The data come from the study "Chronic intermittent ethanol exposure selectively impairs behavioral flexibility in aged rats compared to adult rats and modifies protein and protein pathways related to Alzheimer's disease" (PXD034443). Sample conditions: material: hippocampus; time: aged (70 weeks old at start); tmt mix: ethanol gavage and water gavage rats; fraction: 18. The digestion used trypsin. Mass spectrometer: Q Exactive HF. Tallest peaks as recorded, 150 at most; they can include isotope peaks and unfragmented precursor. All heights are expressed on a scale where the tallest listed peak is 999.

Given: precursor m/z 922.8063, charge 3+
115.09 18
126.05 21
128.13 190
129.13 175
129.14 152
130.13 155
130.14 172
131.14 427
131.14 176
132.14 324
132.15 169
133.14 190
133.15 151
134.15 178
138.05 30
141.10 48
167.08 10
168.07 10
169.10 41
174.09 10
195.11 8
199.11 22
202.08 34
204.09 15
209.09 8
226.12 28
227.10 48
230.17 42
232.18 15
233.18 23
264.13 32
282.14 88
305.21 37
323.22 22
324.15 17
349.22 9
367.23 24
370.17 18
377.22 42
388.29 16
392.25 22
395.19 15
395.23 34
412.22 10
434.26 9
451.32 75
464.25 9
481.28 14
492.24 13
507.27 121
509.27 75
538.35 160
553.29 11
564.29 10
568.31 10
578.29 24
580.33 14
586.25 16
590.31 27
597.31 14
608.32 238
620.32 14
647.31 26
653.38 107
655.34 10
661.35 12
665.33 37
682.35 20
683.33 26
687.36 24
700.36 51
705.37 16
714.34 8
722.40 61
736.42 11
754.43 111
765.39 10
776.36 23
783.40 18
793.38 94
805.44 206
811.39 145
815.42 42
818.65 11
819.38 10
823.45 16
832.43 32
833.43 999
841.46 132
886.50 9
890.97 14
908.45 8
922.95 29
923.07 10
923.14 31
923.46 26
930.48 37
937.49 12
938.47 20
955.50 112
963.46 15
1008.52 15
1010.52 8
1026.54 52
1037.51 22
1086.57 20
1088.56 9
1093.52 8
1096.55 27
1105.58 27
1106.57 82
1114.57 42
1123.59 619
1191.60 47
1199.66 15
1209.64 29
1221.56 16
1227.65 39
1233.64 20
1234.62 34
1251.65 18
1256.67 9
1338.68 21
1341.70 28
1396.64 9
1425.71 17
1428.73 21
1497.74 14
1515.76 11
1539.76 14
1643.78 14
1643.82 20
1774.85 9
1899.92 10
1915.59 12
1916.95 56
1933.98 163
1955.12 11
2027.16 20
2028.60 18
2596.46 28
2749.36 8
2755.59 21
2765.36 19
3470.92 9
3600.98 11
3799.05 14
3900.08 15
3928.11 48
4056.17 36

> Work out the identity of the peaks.
y1 451.32
y2 538.35
y3 653.38
y4 754.43
y5 841.46
y6 955.50
y7 1026.54
y8 1123.59
y9 1251.65
y10 1338.68
y11 1425.71
y12 1539.76
y16 1933.98
b1 392.25
b2 507.27
b3 608.32
b4 705.37
b5 833.43
b6 930.48
b8 1114.57
b9 1227.65
b10 1341.70
b11 1428.73
b12 1515.76
b13 1643.82
y4-H2O 736.42
y5-H2O 823.45
y6-H2O 937.49
y6-NH3 938.47
y8-H2O 1105.58
y8-NH3 1106.57
y8-H2O++ 553.29
y9-H2O 1233.64
y9-NH3 1234.62
y16-NH3 1916.95
b3-H2O 590.31
b4-H2O 687.36
b5-H2O 815.42
b7-NH3 1010.52
b8-H2O 1096.55
b9-H2O 1209.64
b12-H2O 1497.74
a3 580.33
a5 805.44
a8 1086.57
a9 1199.66
internal-PA-CO 141.10
internal-PA 169.10
internal-NS-CO 174.09
internal-PP 195.11
internal-TP 199.11
internal-NS 202.08
internal-PQ 226.12
internal-PANS 370.17
internal-PPSL 395.23
internal-PSLN 412.22
internal-PPSLN 509.27
internal-PANSTD 586.25
intact tag 305.21
reporter ion 128.13
reporter ion 129.13
reporter ion 129.14
reporter ion 130.13
reporter ion 130.14
reporter ion 131.14
reporter ion 131.14
reporter ion 132.14
reporter ion 132.15
reporter ion 133.14
reporter ion 133.15
reporter ion 134.15

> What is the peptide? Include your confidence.
[TMTpro]-SDTPQPPSLNSSQPANSTDSK[TMTpro] [firm]

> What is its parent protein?
SH3 and multiple ankyrin repeat domains protein 2 (Shank2, Q9QX74), residues 1068 to 1088; it is shared, with other genes numbering 1.